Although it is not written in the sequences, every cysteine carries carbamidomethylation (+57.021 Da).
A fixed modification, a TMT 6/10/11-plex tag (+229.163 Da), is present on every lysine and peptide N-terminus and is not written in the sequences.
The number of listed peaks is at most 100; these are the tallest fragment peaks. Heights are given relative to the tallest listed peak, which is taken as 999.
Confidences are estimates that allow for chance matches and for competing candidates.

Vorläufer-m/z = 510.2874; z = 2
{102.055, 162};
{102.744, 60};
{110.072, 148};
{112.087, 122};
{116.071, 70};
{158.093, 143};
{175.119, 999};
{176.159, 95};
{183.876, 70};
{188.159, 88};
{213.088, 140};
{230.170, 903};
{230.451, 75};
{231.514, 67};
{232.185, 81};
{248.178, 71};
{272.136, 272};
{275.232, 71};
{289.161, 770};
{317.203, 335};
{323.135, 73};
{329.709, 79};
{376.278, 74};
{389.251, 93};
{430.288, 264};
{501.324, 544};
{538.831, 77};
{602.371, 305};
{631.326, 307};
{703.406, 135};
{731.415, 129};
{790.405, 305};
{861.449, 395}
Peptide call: SIATENR - secure, 99%
Elemental formula: C39[13C]4H75N12[15N]O15
Mass error: -0.8 ppm
Measured neutral mass: 1018.560 Da
Annotated peaks:
y1: 175.119
y2: 289.161
b1: 317.203
b2: 430.288
b3: 501.324
b4: 602.371
b5: 731.415
y1-NH3: 158.093
y2-NH3: 272.136
imm(E): 102.055
imm(R-NH3): 112.087
intact tag: 230.170

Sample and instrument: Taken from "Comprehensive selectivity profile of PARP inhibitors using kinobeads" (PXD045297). The origin of the sample is Homo sapiens. Kinobeads competition pull-down with PARP inhibitors (olaparib, talazoparib, niraparib) in a lysate mix of human cell lines and placenta, in a 9-point dose-response with TMT quantification. The aim is to find kinase off-targets of each inhibitor. The sample: material: lysate mix of HEK293, K-562, HepG2 cells and placenta; method: kinobeads pull-down, TMT labelled. The enzyme used for digestion was trypsin.